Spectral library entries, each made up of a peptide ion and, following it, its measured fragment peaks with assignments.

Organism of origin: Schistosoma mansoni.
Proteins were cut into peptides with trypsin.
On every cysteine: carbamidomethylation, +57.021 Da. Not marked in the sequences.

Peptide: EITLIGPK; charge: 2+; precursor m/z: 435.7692
[70.066, 21%] (immonium P);
[72.081, 24%];
[74.061, 15%] (immonium T);
[80.545, 2%];
[80.548, 3%];
[80.551, 3%];
[80.556, 1%];
[84.045, 6%] (immonium E-H2O);
[84.081, 9%] (immonium K-NH3);
[86.097, 100%] (immonium L/I);
[100.112, 6%];
[102.055, 4%] (a1);
[110.072, 3%];
[120.081, 7%];
[127.087, 3%] (internal GP-CO);
[129.066, 7%];
[129.102, 7%] (y1-H2O);
[130.086, 4%] (y1-NH3);
[136.076, 13%];
[143.118, 2%];
[147.113, 6%] (y1);
[155.081, 6%] (internal GP);
[158.092, 2%];
[173.129, 1%];
[175.119, 4%];
[183.149, 1%];
[185.165, 25%];
[187.144, 13%];
[197.128, 26%];
[207.113, 1%];
[213.160, 4%];
[215.114, 1%];
[215.139, 28%] (a2);
[225.124, 4%] (b2-H2O);
[226.155, 4%] (y2-H2O);
[232.140, 18%];
[244.166, 18%] (y2);
[283.144, 2%];
[283.177, 1%] (y3-H2O);
[301.187, 46%] (y3);
[308.161, 3%];
[326.171, 12%] (b3-H2O);
[330.141, 2%];
[347.167, 6%];
[393.249, 8%];
[411.261, 3%];
[414.271, 36%] (y4);
[421.246, 3%];
[439.256, 1%] (b4-H2O);
[494.236, 8%];
[527.355, 14%] (y5);
[628.402, 44%] (y6);
[657.299, 24%];
[743.438, 3%];
[890.479, 1%]
Match confidence: 99%

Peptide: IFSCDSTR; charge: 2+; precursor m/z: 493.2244
[69.070, 3%];
[72.081, 4%];
[79.869, 1%];
[80.620, 1%];
[80.622, 2%];
[80.625, 3%];
[80.628, 2%];
[80.633, 1%];
[80.637, 2%];
[84.045, 2%];
[84.081, 14%];
[86.097, 100%] (immonium L/I);
[87.056, 2%];
[99.765, 1%];
[102.055, 2%];
[105.066, 2%];
[110.072, 12%];
[120.081, 38%] (immonium F);
[128.145, 1%];
[129.102, 20%];
[130.086, 6%];
[133.043, 1%] (immonium C(cam));
[133.829, 1%];
[136.076, 2%];
[139.124, 11%];
[147.104, 1%];
[147.113, 7%];
[170.092, 5%];
[175.119, 11%] (y1);
[183.149, 1%];
[198.933, 8%];
[200.229, 1%];
[207.113, 1%] (internal FS-CO);
[215.140, 2%];
[233.165, 33%] (a2);
[235.108, 1%] (internal FS);
[246.181, 1%];
[248.071, 1%] (internal SC);
[261.160, 5%] (b2);
[282.589, 1%];
[303.501, 1%];
[317.175, 1%];
[331.984, 1%];
[333.049, 1%];
[363.199, 14%] (y3);
[402.341, 2%];
[446.742, 1%];
[478.225, 10%] (y4);
[482.352, 1%];
[543.314, 2%];
[638.258, 12%] (y5);
[707.266, 3%];
[725.289, 84%] (y6);
[738.358, 2%];
[744.426, 3%];
[765.392, 2%];
[872.358, 26%] (y7);
[896.044, 2%]
Match confidence: 99%